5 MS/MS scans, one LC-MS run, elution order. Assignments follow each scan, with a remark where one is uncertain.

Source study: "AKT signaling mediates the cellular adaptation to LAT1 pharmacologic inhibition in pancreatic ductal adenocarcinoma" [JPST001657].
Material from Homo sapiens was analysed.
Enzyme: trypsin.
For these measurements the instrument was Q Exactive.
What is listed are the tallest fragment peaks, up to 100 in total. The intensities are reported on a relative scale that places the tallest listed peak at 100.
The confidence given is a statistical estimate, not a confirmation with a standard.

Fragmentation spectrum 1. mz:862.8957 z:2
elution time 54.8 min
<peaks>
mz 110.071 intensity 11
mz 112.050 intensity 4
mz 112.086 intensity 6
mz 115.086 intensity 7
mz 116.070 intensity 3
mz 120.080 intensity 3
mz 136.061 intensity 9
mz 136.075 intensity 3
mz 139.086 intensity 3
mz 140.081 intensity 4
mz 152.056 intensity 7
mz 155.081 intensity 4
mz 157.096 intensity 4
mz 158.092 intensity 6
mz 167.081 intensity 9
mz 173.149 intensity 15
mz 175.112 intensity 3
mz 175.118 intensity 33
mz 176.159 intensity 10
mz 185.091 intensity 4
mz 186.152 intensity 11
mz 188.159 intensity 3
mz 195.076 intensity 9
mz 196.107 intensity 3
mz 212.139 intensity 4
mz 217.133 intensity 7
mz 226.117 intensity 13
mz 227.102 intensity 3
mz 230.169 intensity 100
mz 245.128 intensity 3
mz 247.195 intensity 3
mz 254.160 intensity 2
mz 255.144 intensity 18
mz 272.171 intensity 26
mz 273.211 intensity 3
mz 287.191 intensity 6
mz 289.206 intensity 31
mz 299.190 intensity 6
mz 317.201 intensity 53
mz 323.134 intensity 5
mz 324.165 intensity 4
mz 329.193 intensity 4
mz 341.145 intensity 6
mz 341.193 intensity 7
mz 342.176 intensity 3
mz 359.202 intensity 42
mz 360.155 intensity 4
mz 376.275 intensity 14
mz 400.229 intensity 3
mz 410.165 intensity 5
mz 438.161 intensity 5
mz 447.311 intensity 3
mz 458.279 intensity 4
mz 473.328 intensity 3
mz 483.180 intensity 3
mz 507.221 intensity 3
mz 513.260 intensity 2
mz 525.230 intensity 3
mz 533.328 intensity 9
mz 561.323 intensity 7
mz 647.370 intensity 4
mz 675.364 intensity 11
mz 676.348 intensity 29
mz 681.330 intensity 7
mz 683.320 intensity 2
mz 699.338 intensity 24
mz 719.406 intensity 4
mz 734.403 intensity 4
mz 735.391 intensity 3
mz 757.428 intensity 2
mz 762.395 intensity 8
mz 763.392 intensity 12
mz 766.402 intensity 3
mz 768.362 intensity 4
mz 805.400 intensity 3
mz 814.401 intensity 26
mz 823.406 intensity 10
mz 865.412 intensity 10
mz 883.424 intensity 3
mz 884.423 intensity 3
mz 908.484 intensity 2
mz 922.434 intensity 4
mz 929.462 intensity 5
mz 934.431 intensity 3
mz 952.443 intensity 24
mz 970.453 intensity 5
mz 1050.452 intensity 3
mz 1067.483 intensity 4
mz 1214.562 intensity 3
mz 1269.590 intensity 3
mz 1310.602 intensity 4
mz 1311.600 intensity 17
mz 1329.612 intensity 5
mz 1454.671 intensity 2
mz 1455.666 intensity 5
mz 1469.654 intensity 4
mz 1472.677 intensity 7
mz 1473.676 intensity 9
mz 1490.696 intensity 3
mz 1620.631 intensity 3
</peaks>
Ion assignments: 112.086 is imm. R-NH3, 120.080 is imm. F, 158.092 is y1-NH3, 175.118 is y1, 230.169 is intact tag, 254.160 is y2-H2O, 255.144 is y2-NH3, 272.171 is y2, 289.206 is a1, 317.201 is b1, 341.145 is PQD internal, 341.193 is y3-H2O, 342.176 is y3-NH3, 359.202 is y3, 525.230 is PQDSP internal, 533.328 is a3, 561.323 is b3, 647.370 is a4, 675.364 is b4, 681.330 is y6-H2O, 699.338 is y6, 734.403 is a5, 762.395 is b5, 768.362 is y7-H3PO4, 865.412 is y8-H3PO4, 952.443 is y9-H3PO4, 1310.602 is y12-H3PO4
Match: [TMT6plex]-SPFNSPS[Phospho]PQDSPR
Conf.: good
Competing matches: none in contention

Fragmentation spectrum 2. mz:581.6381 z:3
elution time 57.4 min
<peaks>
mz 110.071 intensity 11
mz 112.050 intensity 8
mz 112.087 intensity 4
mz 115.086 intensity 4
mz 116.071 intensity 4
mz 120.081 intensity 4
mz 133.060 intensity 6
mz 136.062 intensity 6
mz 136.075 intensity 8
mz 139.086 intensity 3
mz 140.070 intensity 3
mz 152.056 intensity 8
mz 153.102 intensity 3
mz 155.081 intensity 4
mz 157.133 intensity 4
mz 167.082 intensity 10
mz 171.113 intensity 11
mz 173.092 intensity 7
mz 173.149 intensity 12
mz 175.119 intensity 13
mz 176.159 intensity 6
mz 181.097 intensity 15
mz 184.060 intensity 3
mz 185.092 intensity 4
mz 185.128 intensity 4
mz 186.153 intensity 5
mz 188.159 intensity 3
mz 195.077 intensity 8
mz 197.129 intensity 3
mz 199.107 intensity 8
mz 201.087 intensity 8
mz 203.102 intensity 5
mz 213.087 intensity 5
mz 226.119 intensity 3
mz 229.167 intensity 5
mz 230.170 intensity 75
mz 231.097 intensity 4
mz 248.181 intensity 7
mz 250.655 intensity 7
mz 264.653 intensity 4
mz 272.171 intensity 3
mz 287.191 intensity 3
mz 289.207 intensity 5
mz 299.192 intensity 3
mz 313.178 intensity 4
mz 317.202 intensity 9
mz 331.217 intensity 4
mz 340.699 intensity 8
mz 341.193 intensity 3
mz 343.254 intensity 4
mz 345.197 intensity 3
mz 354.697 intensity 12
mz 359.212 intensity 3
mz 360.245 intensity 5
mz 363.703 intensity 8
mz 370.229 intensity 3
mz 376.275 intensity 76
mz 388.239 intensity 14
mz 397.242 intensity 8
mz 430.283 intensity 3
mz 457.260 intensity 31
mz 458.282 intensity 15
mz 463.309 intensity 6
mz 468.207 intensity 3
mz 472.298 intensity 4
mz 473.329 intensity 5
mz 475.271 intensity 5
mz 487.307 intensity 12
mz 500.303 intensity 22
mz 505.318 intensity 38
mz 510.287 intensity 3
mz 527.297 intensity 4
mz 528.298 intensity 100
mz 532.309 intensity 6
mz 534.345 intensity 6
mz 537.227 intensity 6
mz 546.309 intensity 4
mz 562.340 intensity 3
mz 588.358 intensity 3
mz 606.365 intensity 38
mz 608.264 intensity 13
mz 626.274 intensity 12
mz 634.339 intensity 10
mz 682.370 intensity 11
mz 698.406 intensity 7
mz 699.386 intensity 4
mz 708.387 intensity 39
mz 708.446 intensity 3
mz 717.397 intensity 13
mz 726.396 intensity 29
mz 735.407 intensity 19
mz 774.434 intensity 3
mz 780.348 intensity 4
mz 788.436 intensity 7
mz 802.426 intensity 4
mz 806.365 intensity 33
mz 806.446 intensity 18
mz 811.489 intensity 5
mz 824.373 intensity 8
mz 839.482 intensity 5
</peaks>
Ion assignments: 157.133 is LA-CO internal, 171.113 is PT-CO internal, 173.092 is AE-CO internal, 181.097 is PT-H2O internal, 185.128 is LA internal, 199.107 is PT internal, 201.087 is AE internal, 203.102 is ET-CO internal, 213.087 is ET-H2O internal, 230.170 is intact tag, 231.097 is ET internal, 289.207 is a1, 317.202 is b1, 360.245 is a2, 370.229 is b2-H2O, 376.275 is y1, 388.239 is b2, 457.260 is b3-H3PO4, 487.307 is y2-H2O, 505.318 is y2, 528.298 is b4-H3PO4, 537.227 is b3-H2O, 588.358 is y3-H2O, 606.365 is y3, 608.264 is b4-H2O, 626.274 is b4, 717.397 is y4-H2O, 726.396 is b6-H3PO4, 735.407 is y4, 788.436 is y5-H2O, 806.365 is b6-H2O, 806.446 is y5, 824.373 is b6, 839.482 is b7-H3PO4
Match: [TMT6plex]-SAS[Phospho]APTLAETEK[TMT6plex]
Conf.: good
Competing matches: [TMT6plex]-S[Phospho]ASAPTLAETEK[TMT6plex] (speculative)

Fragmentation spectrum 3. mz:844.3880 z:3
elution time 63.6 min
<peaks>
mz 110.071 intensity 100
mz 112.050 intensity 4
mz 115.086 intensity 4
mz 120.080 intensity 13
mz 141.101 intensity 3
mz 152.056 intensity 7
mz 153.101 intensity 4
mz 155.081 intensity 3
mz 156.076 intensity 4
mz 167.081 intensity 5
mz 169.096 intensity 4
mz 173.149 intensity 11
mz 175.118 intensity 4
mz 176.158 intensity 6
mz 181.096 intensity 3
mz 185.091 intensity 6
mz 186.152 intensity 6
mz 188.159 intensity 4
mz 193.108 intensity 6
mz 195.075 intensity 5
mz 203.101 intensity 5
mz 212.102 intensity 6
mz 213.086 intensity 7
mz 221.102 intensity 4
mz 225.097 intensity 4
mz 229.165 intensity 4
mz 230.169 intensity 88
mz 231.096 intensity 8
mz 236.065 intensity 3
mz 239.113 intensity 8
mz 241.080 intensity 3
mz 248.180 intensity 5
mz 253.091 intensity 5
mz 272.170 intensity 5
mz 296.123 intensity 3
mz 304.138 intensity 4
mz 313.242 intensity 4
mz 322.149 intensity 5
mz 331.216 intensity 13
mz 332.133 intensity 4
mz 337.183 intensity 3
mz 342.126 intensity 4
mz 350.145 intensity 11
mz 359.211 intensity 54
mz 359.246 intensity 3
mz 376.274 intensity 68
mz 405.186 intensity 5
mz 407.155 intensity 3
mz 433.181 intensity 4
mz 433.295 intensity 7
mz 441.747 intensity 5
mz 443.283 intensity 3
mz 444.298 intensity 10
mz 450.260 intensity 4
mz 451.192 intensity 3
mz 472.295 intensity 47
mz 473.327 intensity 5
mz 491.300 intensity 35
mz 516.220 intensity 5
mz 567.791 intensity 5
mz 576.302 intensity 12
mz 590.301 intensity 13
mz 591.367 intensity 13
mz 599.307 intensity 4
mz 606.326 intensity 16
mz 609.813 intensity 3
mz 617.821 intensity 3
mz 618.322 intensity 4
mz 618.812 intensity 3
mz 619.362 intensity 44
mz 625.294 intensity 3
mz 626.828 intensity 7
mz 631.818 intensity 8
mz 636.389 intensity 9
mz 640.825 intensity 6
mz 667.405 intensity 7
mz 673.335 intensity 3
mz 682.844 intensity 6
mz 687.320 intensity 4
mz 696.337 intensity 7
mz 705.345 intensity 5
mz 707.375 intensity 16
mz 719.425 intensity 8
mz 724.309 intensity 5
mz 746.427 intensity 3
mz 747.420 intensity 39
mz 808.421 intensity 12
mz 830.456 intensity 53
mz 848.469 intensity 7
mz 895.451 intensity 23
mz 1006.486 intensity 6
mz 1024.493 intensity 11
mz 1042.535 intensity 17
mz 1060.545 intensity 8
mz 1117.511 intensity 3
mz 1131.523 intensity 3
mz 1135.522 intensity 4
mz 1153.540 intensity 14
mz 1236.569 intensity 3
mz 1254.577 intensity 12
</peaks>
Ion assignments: 110.071 is imm. H, 120.080 is imm. F, 185.091 is PD-CO internal, 203.101 is TT internal, 213.086 is PD internal, 225.097 is DH-CO internal, 230.169 is intact tag, 253.091 is DH internal, 331.216 is a1, 350.145 is PDH internal, 359.211 is b1, 359.246 is y1-NH3, 376.274 is y1, 444.298 is a2, 451.192 is TPDH internal, 472.295 is b2, 491.300 is y2, 590.301 is b8-H2O^2, 591.367 is a3, 599.307 is b8^2, 606.326 is y3, 619.362 is b3, 640.825 is b9-H3PO4^2, 687.320 is y10-H3PO4^2, 705.345 is b10-H3PO4^2, 707.375 is y4, 719.425 is a4, 747.420 is b4, 808.421 is y5, 830.456 is b5-H2O, 848.469 is b5, 895.451 is y6, 1006.486 is y7-H2O, 1024.493 is y7, 1042.535 is b7-H2O, 1060.545 is b7, 1135.522 is y8-H2O, 1153.540 is y8, 1236.569 is y9-H3PO4
Match: [TMT6plex]-ELFQTPDHT[Phospho]EESTTDDK[TMT6plex]
Conf.: fair
Competing matches: [TMT6plex]-ELFQT[Phospho]PDHTEESTTDDK[TMT6plex] (speculative)

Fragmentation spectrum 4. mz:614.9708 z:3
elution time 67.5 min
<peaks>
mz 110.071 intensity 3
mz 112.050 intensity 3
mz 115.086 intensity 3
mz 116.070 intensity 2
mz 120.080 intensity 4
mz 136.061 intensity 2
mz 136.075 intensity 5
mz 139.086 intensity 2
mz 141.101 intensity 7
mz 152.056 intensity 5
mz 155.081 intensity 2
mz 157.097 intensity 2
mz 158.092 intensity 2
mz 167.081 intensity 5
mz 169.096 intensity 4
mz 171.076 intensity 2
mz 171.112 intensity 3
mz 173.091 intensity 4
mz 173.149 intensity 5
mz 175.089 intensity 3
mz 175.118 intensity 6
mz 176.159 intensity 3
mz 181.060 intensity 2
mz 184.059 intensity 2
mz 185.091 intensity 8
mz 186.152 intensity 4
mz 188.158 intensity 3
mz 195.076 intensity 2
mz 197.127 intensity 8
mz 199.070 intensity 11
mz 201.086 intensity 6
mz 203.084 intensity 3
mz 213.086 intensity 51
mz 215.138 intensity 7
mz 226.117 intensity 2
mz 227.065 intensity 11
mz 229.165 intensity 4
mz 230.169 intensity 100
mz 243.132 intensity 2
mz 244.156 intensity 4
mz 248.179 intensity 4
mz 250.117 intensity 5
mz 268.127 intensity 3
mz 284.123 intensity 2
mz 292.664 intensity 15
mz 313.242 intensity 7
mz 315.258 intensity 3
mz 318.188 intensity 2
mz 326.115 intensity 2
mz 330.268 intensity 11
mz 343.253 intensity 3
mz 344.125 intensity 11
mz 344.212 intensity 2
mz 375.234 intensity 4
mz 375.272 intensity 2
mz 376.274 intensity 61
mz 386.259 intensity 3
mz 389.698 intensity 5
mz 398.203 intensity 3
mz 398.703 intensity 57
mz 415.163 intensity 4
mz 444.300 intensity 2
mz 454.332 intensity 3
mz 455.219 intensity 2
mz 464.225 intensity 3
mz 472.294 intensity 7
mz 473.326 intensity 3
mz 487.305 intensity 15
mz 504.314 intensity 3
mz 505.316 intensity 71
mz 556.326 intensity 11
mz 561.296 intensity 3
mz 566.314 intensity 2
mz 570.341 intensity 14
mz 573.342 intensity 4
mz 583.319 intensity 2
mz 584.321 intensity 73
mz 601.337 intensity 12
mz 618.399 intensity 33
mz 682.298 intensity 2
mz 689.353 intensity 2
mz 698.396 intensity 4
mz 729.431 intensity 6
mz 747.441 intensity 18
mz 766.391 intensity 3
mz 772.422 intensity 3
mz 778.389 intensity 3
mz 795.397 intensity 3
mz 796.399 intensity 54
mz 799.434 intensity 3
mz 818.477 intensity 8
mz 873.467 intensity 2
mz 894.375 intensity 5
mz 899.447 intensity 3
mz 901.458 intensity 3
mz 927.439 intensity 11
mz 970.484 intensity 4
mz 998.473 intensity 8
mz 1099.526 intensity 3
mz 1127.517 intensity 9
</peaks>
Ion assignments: 173.091 is AE-CO internal, 175.089 is MA-CO internal, 185.091 is PD-CO internal, 201.086 is AE internal, 203.084 is MA internal, 213.086 is PD internal, 215.138 is EI-CO internal, 227.065 is b2-H3PO4, 230.169 is intact tag, 243.132 is EI internal, 244.156 is y2-H2O^2, 292.664 is b3-H3PO4^2, 344.125 is PDM internal, 376.274 is y1, 398.703 is b5-H3PO4^2, 415.163 is PDMA internal, 464.225 is b6-H3PO4^2, 487.305 is y2-H2O, 505.316 is y2, 570.341 is DK[TMT6plex]P internal, 584.321 is b3-H3PO4, 618.399 is y3, 682.298 is b3, 729.431 is y4-H2O, 747.441 is y4, 796.399 is b5-H3PO4, 818.477 is y5, 894.375 is b5, 927.439 is b6-H3PO4, 998.473 is b7-H3PO4, 1127.517 is b8-H3PO4
Match: [Acetyl]-S[Phospho]DK[TMT6plex]PDMAEIEK[TMT6plex]
Conf.: firm
Competing matches: none in contention

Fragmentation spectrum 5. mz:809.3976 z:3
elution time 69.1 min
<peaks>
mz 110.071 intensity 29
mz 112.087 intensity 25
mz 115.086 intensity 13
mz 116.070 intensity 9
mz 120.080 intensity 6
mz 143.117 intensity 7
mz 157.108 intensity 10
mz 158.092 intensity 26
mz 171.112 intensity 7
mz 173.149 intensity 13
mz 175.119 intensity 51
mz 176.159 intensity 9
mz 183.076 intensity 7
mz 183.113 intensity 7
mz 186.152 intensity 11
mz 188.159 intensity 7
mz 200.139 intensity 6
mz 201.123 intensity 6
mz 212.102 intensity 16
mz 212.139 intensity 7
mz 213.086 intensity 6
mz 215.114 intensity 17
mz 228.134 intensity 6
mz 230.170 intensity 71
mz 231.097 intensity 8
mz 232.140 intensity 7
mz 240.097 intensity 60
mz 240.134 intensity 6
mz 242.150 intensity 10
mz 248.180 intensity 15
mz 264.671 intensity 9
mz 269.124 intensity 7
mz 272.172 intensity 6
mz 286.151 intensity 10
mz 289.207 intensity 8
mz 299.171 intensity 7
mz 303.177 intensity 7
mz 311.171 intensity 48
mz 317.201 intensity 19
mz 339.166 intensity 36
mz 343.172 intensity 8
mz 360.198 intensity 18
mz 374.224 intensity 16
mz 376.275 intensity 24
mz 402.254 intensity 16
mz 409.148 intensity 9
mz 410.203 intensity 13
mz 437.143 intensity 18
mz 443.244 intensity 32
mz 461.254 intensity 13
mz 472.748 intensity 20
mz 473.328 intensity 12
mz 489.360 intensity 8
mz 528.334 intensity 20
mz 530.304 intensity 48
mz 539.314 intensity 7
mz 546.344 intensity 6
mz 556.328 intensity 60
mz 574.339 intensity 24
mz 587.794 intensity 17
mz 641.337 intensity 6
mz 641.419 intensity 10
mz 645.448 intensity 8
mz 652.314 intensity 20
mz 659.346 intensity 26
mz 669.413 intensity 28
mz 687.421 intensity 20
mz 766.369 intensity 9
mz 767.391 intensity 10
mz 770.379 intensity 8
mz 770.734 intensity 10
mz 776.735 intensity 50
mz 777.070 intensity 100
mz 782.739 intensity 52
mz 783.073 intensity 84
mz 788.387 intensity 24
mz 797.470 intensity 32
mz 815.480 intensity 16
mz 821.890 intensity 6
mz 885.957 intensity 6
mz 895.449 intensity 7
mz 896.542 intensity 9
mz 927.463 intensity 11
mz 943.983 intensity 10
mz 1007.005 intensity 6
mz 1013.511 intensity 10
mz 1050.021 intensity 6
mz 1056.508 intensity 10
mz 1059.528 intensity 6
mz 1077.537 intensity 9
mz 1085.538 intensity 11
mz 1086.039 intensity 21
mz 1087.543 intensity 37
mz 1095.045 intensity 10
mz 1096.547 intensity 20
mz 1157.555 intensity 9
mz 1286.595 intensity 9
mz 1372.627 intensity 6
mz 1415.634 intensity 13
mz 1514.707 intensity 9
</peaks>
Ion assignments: 112.087 is imm. R-NH3, 157.108 is y1-H2O, 158.092 is y1-NH3, 175.119 is y1, 215.114 is y2-NH3, 228.134 is GLG internal, 230.170 is intact tag, 232.140 is y2, 242.150 is LGA internal, 286.151 is y3-NH3, 289.207 is a1, 299.171 is GLGA internal, 303.177 is y3, 317.201 is b1, 343.172 is y4-NH3, 360.198 is y4, 374.224 is b2, 443.244 is b3-H3PO4, 472.748 is y9^2, 530.304 is y6, 556.328 is b4-H3PO4, 587.794 is y11^2, 641.337 is y7-H2O, 652.314 is y12^2, 659.346 is y7, 669.413 is b5-H3PO4, 766.369 is y14^2, 767.391 is b5, 770.379 is y8-H2O, 776.735 is parent-H3PO4^3, 777.070 is parent-H3PO4^3+i, 788.387 is y8, 797.470 is b6-H3PO4, 821.890 is y15-NH3^2, 895.449 is b6, 896.542 is b7-H3PO4, 927.463 is y9-NH3, 1013.511 is b17-H3PO4^2, 1056.508 is y10-NH3, 1077.537 is b19-H3PO4^2, 1157.555 is y11-NH3, 1286.595 is y12-NH3, 1415.634 is y13-NH3, 1514.707 is y14-NH3
Match: [TMT6plex]-SGS[Phospho]LLQVEETEREEGLGAGR
Conf.: firm
Competing matches: none in contention